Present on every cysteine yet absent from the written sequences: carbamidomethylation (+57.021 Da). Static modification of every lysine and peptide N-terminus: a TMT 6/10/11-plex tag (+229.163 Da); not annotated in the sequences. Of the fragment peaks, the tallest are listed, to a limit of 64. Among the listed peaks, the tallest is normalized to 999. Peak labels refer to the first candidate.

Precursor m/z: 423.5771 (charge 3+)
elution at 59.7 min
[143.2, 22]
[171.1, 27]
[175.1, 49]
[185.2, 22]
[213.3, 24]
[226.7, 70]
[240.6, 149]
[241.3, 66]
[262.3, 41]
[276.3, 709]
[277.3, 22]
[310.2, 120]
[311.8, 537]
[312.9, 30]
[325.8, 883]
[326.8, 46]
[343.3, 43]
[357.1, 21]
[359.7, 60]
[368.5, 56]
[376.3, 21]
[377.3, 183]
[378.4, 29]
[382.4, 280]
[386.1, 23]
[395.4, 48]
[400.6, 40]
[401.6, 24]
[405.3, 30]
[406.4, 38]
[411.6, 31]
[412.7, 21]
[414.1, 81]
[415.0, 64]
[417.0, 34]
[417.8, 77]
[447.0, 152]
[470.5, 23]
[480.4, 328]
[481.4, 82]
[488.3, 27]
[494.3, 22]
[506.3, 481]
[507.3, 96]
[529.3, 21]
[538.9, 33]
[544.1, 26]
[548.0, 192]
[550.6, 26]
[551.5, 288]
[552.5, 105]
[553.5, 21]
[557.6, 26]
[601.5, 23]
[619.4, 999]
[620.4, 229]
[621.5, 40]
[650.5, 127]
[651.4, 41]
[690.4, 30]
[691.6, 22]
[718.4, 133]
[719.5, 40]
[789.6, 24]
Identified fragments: {"y1 +R": 175.1, "y3 +SD": 377.3, "y4 +E": 506.3, "y5 +L": 619.4, "y5++": 310.2, "y6 +V": 718.4, "y7++ +A": 395.4, "b1 +I": 343.3, "b2 +H": 480.4, "b2++": 240.6, "b3 +A": 551.5, "b3++": 276.3, "b4 +V": 650.5, "b4++": 325.8, "b5++ +L": 382.4, "b6++ +E": 447.0, "b8++ +SD": 548.0, "y3 isotope": 378.4, "b2 isotope": 481.4, "y4 isotope": 507.3, "b3 isotope": 552.5, "y5 isotope": 620.4, "b4 isotope": 651.4, "y6 isotope": 719.5}
Sequence: IHAVLESDR
Estimated probability: 99%
Theoretical neutral mass: 1267.7087 Da
Error: +0.6 ppm
Cleavages seen: 7 of 8

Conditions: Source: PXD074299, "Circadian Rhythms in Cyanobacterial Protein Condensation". Taxonomy: Synechococcus elongatus PCC 7942 = FACHB-805. Protease: trypsin. Fragmentation by CID; spectra measured on Orbitrap Fusion Lumos. Fragments were measured at unit resolution, so match them within 0.5 m/z.